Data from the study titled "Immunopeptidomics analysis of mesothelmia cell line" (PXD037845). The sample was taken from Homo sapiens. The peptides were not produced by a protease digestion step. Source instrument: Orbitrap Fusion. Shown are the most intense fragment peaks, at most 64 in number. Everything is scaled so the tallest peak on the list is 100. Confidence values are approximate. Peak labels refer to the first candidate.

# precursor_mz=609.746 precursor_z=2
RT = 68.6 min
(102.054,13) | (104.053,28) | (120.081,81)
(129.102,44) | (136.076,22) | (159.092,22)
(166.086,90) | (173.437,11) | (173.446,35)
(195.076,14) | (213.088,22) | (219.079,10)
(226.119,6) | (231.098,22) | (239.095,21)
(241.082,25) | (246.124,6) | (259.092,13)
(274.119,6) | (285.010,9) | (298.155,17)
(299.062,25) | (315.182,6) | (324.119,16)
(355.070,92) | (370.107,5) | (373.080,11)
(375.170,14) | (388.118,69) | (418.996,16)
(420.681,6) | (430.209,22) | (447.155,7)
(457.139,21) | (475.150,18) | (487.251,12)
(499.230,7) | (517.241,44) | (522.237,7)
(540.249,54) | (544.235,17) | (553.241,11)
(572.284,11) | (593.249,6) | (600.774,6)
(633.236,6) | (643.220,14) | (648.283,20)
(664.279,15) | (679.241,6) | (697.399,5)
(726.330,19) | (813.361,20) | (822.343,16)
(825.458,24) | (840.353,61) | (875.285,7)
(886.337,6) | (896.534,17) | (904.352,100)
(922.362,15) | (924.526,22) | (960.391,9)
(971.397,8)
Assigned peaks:
166.086 → y1
540.249 → y4
726.330 → y5
813.361 → y6
960.391 → y7
259.092 → b2
679.241 → b5
922.362 → b7
522.237 → y4-H2O
241.082 → b2-H2O
388.118 → b3-H2O
475.150 → b4-H2O
904.352 → b7-H2O
102.054 → a1
231.098 → a2
246.124 → int(SW-CO)
274.119 → int(SW)
315.182 → int(WK)
375.170 → int(KDM)
430.209 → int(WKD)
517.241 → int(SWKD)
104.053 → immonium M
120.081 → immonium F
159.092 → immonium W
Rank 1: EEM(ox)SWKDMF
Confidence: very high
Modifications: oxidation on M3
Formula: C53H75N11O18S2
Intensity explained: 50%
Backbone bonds with an ion: 6 of 8
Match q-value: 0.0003
Protein match: BRISC and BRCA1-A complex member 1 (BABAM1, Q9NWV8)
Protein positions: 257-265
Organism: Homo sapiens
Measured neutral mass: 1217.477 Da
Residues whose order the peaks leave open: K6-D7